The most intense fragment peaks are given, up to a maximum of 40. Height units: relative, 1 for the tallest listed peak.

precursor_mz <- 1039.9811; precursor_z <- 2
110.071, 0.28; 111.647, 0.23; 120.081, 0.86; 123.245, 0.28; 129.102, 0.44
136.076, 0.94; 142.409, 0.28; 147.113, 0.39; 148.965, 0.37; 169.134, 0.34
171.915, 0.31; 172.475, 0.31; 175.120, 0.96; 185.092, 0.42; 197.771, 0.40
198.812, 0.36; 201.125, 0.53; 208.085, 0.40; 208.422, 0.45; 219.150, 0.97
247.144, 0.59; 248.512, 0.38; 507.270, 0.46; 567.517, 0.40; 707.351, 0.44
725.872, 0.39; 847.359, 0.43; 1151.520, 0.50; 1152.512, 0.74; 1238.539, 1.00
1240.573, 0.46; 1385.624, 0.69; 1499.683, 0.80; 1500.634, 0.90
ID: FVYGLNFSSQNDAENFAR 90%
Mods: none; Chemical formula: C93H131N25O30; Calculated mass: 2077.9494 Da; Matched intensity: 45%; Backbone bonds with an ion: 7 of 17; Protein match: Protein enabled (ena, Q8T4F7); Location: 381-398; Protein's organism: Drosophila melanogaster; Neutral mass: 2077.948 Da; Order not shown by the fragments: F1-V2, Y3-N6, S9-D12, A13-E14, N15-A17
Matched peaks: 120.081 = F immonium | 136.076 = Y immonium | 175.120 = y1 | 219.150 = a2 | 247.144 = b2 | 507.270 = y4 | 707.351 = y6 | 1151.520 = y10 | 1238.539 = y11 | 1240.573 = b11-NH3 | 1385.624 = y12

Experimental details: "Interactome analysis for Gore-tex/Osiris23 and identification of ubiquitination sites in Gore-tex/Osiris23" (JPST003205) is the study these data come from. Source species: Drosophila melanogaster. The proteins had been digested by trypsin.